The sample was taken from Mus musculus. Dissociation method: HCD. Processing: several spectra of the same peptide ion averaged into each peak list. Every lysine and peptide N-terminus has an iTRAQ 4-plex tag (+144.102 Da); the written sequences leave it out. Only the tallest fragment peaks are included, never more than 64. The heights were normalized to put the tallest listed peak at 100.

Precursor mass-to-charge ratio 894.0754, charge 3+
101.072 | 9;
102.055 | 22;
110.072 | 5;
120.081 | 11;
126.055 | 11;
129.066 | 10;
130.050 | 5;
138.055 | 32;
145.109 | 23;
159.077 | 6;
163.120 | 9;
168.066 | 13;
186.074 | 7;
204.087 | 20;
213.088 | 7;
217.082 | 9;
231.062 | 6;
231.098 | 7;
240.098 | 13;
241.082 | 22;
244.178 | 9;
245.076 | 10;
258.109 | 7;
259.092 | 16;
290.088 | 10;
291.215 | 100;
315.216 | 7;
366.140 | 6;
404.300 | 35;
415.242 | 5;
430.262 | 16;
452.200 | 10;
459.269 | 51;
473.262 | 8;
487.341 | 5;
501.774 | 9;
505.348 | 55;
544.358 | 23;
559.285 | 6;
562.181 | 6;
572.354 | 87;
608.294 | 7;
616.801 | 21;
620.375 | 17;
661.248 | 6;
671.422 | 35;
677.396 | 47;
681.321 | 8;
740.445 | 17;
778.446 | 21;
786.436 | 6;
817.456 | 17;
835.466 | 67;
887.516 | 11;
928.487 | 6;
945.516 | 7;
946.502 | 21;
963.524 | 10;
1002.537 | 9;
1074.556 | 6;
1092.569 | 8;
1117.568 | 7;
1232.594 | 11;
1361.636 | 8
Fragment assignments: [(291.215, "y1+"), (572.354, "b4+"), (835.466, "y7+"), (505.348, "y3+"), (459.269, "b3+"), (677.396, "y5+"), (671.422, "b5+"), (404.300, "y2+"), (145.109, "whole tag"), (544.358, "a4+"), (102.055, "imm E"), (241.082, "int EE-H2O"), (778.446, "y6+"), (946.502, "y8-NH3+"), (817.456, "y7-H2O+"), (740.445, "b6-H3PO4+"), (620.375, "y4+"), (259.092, "int EE"), (240.098, "int EQ-H2O"), (1232.594, "b10-H3PO4+"), (887.516, "b7-H3PO4+"), (120.081, "imm F"), (963.524, "y8+"), (245.076, "int DE"), (1002.537, "b8-H3PO4+"), (244.178, "b1+"), (101.072, "imm Q"), (217.082, "int DT"), (1092.569, "y9+"), (473.262, "y8-H2O++"), (1361.636, "b11-H3PO4+"), (258.109, "int EQ"), (231.098, "int EE-CO"), (1117.568, "b9-H3PO4+"), (945.516, "y8-H2O+"), (1074.556, "y9-H2O+"), (231.062, "int DD"), (159.077, "int GT"), (487.341, "y3-H2O+")]
Putative IDs:
- VTNIVS(ph)FDDDEEEQGTGDTLK	very strong
Formula: C104[13C]6H175N26[15N]2O47P
Monoisotopic mass: 2679.2044 Da
Share of listed intensity explained: 77%
Bond coverage: 13 of 20
From protein: Sorting nexin-29 (Snx29, Q9D3S3)
Protein positions: 263-283
Protein's organism: Mus musculus
Order not fixed by the main ion series: T2-N3, S6-E12